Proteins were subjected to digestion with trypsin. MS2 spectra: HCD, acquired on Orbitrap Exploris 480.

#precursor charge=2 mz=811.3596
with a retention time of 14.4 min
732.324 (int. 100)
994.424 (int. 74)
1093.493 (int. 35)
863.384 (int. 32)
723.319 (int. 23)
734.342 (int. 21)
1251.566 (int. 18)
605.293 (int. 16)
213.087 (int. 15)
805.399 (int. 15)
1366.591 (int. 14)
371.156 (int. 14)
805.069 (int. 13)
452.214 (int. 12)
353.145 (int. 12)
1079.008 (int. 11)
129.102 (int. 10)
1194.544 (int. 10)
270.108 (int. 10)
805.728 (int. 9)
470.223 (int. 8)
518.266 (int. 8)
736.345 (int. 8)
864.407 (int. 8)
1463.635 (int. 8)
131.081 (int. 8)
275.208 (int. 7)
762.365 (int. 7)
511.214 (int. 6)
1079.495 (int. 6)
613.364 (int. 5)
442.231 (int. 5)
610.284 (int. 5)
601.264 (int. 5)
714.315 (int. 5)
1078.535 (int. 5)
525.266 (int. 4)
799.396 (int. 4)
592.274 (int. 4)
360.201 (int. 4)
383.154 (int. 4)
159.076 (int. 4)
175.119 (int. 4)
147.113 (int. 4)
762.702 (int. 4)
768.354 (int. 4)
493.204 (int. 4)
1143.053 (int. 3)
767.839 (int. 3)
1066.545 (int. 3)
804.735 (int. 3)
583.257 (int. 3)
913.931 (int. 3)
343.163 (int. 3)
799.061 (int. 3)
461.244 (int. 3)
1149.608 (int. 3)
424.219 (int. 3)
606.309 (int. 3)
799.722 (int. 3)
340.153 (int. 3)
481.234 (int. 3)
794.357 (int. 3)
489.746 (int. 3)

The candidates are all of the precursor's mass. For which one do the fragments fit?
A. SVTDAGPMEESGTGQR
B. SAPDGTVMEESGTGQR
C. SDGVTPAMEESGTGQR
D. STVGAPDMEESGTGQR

SAPDGTVMEESGTGQR, choice B.

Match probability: 0.99
Marked peaks: 131.081 (a2), 159.076 (b2), 175.119 (y1), 213.087 (PD internal), 270.108 (PDG internal), 343.163 (a4), 353.145 (b4-H2O), 360.201 (y3), 371.156 (b4), 461.244 (y4), 470.223 (PDGTV internal), 511.214 (b6-H2O), 518.266 (y5), 601.264 (PDGTVM internal), 605.293 (y6), 610.284 (b7-H2O), 723.319 (y14-H2O++), 732.324 (y14++), 734.342 (y7), 767.839 (y15++), 863.384 (y8), 994.424 (y9), 1093.493 (y10), 1194.544 (y11), 1251.566 (y12), 1366.591 (y13), 1463.635 (y14)